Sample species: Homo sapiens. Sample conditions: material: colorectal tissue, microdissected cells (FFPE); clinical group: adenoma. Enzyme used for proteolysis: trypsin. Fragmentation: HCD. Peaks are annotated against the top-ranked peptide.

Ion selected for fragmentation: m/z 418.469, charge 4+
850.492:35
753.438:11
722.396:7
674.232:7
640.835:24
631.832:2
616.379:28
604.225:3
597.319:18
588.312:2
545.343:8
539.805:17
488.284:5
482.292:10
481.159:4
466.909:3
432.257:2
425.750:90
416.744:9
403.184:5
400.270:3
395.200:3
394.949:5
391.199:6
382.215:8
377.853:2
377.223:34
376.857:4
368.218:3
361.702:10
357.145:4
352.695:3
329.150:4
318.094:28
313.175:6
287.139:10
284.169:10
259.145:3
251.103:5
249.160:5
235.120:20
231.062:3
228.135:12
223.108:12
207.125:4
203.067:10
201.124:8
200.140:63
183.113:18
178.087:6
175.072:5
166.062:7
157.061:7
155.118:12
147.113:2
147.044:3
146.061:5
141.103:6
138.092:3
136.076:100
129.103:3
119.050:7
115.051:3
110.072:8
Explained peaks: 147.113 y1 +K, 432.257 y3 +RE, 545.343 y4 +L, 616.379 y5 +A, 753.438 y6 +H, 377.223 y6^2, 850.492 y7 +P, 425.750 y7^2, 284.169 y7^3, 482.292 y8^2 +I, 539.805 y9^2 +D, 597.319 y10^2 +D, 640.835 y11^2 +S, 228.135 b2 +NL, 391.199 b3 +Y, 129.103 y1-18, 368.218 y6-18^2, 416.744 y7-18^2, 588.312 y10-18^2, 631.832 y11-18^2, 200.140 a2, 175.072 int(SD-28), 203.067 int(SD), 207.125 int(PH-28), 223.108 int(YS-28), 231.062 int(DD), 235.120 int(PH), 251.103 int(YS), 318.094 int(SDD), 481.159 int(YSDD), 110.072 immonium H, 136.076 immonium Y
Rank 1: NLYSDDIPHALREK 0.99
Intensity explained: 76%
Protein match: Eukaryotic translation initiation factor 3 subunit E (EIF3E, P60228)
Residues the ladder does not order: N1-L2, R12-E13